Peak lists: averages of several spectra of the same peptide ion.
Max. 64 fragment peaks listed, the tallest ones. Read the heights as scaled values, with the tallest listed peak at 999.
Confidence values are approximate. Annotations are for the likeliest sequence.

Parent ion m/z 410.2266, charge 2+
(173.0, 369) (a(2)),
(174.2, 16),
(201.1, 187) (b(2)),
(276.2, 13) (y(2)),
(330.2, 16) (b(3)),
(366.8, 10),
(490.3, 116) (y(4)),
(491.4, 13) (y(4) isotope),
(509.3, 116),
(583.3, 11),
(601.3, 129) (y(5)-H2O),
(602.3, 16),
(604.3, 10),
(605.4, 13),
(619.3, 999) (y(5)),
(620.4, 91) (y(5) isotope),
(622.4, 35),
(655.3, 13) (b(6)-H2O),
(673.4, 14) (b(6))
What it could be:
1. SLETLEK - good, 90%
2. SLETIEK - speculative, 5%
PTMs: none
Share of listed intensity explained: 90%
Bond coverage: 4 of 6
Stretches of unproven order: S1-L2, T4-L5

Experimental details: In terms of species, the sample is from Schizosaccharomyces pombe. The data were collected using CID fragmentation. Fragment masses are of low resolution, good to about 0.5 m/z.